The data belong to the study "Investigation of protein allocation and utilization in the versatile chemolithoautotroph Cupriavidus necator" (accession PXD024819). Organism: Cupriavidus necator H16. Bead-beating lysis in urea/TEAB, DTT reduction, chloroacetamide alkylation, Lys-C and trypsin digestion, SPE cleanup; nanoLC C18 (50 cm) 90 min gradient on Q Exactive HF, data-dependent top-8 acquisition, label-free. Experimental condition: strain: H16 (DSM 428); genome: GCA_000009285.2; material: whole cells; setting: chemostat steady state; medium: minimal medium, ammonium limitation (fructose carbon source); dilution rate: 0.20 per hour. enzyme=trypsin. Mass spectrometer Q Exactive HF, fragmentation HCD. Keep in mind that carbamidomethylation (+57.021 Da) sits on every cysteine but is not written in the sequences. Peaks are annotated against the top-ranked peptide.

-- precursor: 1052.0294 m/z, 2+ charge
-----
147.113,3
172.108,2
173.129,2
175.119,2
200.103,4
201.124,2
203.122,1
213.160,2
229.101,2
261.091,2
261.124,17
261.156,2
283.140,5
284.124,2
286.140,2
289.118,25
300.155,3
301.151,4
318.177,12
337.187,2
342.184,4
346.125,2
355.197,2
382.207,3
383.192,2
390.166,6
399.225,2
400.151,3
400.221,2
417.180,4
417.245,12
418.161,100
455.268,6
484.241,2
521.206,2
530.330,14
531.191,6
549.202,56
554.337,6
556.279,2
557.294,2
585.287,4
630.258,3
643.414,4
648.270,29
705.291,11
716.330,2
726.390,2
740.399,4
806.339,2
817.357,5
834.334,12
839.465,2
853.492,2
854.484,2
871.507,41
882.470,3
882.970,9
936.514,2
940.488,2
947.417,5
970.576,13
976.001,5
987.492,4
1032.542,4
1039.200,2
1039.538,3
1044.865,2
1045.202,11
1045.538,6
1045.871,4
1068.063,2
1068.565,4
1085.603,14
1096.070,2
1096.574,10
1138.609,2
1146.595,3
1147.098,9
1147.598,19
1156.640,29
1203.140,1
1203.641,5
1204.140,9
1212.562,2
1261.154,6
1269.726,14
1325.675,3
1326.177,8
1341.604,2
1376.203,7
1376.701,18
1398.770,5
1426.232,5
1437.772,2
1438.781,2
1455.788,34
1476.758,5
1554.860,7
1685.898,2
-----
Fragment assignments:
147.113 → y_1 +K
261.156 → y_2 +N
318.177 → y_3 +G
417.245 → y_4 +V
530.330 → y_5 +L
643.414 → y_6 +I
871.507 → y_8 +PM
970.576 → y_9 +V
1085.603 → y_10 +D
1156.640 → y_11 +A
1269.726 → y_12 +I
1398.770 → y_13 +E
1455.788 → y_14 +G
1554.860 → y_15 +V
1685.898 → y_16 +M
289.118 → b_2 +[+26.0157]-DF
418.161 → b_3 +E
549.202 → b_4 +M
648.270 → b_5 +V
705.291 → b_6 +G
834.334 → b_7 +E
947.417 → b_8 +I
301.151 → y_3-NH3
400.221 → y_4-NH3
854.484 → y_8-NH3
1437.772 → y_14-H2O
400.151 → b_3-H2O
531.191 → b_4-H2O
630.258 → b_5-H2O
261.124 → a_2
390.166 → a_3
521.206 → a_4
806.339 → a_7
213.160 → internal LV
229.101 → internal PM
261.091 → internal EM
286.140 → internal VGE
300.155 → internal GEI
342.184 → internal PMI
383.192 → internal ADVP
399.225 → internal VGEI
417.180 → internal EMVG
455.268 → internal PMIL
554.337 → internal PMILV
1438.781 → y_14-H2O iso1
Best candidate: [+26.0157]-DFEMVGEIADVPMILVGNK
Assignment confidence: 0.90
PTMs: an acetaldehyde adduct on the N-terminus
Monoisotopic mass: 2102.0428 Da
Mass error: +0.7 ppm
Share of listed intensity explained: 69%
Bonds covered: 16 of 18
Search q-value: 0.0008
Taxon: Cupriavidus necator
Observed mass: 2102.044 Da
Stretches of unproven order: D1-F2, P12-M13